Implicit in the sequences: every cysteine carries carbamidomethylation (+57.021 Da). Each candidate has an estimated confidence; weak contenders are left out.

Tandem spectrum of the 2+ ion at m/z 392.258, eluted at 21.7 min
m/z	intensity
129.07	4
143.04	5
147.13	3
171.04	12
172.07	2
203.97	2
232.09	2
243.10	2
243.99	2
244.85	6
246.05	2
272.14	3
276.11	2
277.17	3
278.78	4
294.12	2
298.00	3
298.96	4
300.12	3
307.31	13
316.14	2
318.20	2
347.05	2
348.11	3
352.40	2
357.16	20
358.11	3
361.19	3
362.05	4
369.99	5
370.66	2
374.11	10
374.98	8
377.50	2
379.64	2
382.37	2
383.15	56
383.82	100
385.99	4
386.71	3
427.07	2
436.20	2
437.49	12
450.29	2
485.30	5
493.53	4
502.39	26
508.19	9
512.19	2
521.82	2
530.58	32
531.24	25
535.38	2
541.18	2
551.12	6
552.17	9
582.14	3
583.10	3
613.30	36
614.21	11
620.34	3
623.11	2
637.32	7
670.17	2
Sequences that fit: {"QGIKPLK": "likely"}
Measured neutral mass: 782.501 Da
Matched peaks: 129.07 -> y1-H2O+; 147.13 -> y1+; 298.96 -> b3+; 357.16 -> y3+; 358.11 -> y3+ isotope; 383.15 -> prec-H2O++; 485.30 -> y4+; 620.34 -> b6-NH3+; 637.32 -> b6+

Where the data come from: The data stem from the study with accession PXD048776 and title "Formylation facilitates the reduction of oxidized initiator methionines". Sample organism: Escherichia coli. Sample details: method: C18 nanoLC, Orbitrap Fusion Lumos, positive mode, DDA CID. The proteins underwent trypsin digestion. The peptide ions were fragmented by CID. Fragment m/z values are accurate only to about 0.5.